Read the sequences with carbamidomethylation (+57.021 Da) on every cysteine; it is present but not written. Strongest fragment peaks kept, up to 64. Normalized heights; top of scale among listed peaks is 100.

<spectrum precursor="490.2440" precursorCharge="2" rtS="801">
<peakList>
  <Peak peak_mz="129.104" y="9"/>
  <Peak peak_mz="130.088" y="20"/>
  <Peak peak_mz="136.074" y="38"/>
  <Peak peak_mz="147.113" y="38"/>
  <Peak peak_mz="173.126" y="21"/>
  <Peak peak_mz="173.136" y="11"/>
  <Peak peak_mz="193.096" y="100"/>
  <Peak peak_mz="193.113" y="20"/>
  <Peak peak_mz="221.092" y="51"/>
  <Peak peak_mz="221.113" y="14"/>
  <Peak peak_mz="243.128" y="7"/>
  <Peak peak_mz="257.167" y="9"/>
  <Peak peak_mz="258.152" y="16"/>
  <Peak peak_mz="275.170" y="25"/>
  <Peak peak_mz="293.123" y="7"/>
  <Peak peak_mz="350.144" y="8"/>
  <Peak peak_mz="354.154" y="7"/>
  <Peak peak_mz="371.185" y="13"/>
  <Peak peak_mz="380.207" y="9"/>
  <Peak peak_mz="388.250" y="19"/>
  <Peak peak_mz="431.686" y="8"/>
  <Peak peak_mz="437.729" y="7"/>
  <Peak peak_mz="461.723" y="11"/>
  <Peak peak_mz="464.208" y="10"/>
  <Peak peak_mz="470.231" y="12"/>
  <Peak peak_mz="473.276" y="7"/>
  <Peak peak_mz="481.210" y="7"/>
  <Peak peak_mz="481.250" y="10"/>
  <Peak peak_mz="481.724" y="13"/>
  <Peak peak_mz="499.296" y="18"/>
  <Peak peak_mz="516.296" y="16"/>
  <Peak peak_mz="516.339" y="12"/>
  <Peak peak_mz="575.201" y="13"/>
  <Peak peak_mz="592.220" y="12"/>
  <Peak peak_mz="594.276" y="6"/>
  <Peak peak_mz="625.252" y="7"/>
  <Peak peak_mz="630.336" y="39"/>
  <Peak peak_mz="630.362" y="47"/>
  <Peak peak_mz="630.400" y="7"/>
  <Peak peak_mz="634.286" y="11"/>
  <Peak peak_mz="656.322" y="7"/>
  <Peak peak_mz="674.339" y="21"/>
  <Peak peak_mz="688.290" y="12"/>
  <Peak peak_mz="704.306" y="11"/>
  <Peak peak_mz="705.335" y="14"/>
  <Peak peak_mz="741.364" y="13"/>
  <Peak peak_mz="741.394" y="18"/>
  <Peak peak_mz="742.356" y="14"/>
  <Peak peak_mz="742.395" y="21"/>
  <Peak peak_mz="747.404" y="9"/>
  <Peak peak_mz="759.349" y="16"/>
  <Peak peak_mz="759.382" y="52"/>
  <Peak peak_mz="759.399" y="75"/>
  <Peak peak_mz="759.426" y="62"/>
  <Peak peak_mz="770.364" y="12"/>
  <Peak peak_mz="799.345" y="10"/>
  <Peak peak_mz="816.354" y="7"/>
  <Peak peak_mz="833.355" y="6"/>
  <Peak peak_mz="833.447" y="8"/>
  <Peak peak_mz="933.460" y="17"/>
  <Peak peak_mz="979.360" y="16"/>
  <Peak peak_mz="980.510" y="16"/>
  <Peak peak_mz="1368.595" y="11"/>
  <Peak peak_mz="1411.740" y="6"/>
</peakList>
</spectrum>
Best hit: GYENQLQK
Est. probability: 99%
Mods: none | Calculated monoisotopic mass: 978.4771 Da | Mass error: -3.7 ppm | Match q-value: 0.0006 | Source protein: SNF7 family protein (T265_09618, A0A074Z567) | Neutral mass: 978.473 Da
Ions assigned: [(147.113, "y1"), (275.170, "y2"), (388.250, "y3"), (516.296, "y4"), (630.362, "y5"), (759.399, "y6"), (380.207, "y6++"), (461.723, "y7++"), (221.092, "b2"), (350.144, "b3"), (592.220, "b5"), (705.335, "b6"), (833.355, "b7"), (129.104, "y1-H2O"), (130.088, "y1-NH3"), (258.152, "y2-NH3"), (499.296, "y4-NH3"), (741.394, "y6-H2O"), (742.356, "y6-NH3"), (371.185, "y6-H2O++"), (575.201, "b5-NH3"), (688.290, "b6-NH3"), (816.354, "b7-NH3"), (193.096, "a2"), (481.250, "precursor-H2O++"), (481.724, "precursor-NH3++"), (136.074, "imm(Y)")]

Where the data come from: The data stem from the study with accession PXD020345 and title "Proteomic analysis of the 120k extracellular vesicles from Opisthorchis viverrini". Source organism: Opisthorchis viverrini. The sample: material: 120k extracellular vesicles from adult worm excretory/secretory products; medium: RPMI 1640 with 1% glucose; extract: intravesicular cargo proteins (sonication release); fraction: gel slice 4. Proteolytic enzyme: trypsin. Spectra were acquired on TripleTOF 6600.